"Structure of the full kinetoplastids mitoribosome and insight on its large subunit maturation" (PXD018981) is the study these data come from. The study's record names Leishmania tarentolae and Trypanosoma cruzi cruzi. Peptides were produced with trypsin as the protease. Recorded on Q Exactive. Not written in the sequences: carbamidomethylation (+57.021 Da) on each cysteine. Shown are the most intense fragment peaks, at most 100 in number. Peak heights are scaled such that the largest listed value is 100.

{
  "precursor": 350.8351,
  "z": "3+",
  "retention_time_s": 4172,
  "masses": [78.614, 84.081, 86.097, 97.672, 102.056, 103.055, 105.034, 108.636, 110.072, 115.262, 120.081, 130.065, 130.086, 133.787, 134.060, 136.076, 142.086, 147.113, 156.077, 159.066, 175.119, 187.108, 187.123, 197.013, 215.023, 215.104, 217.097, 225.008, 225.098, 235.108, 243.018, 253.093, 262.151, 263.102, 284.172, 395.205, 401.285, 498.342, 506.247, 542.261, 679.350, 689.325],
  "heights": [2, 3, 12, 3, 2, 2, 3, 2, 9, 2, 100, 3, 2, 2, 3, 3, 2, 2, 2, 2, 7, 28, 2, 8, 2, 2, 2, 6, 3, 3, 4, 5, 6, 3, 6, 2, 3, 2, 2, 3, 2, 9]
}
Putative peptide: FDVFEEHK 98%
Modifications: none
Formula: C49H67N11O15
Monoisotopic mass: 1049.4818 Da
Precursor mass error: +1.6 ppm
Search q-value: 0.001
Source protein: Large ribosomal subunit protein uL29m (LtaPh_0402500, A0A640K7U3)
Protein positions: 161-168
Annotated peaks: 147.11 (y1 +K); 284.17 (y2 +H); 542.26 (y4 +EE); 689.33 (y5 +F); 263.10 (b2 +FD); 130.09 (y1-17); 395.21 (y3-18); 235.11 (a2); 187.11 (int DV-28); 215.10 (int DV); 84.08 (imm. K-17); 102.06 (imm. E); 110.07 (imm. H); 120.08 (imm. F)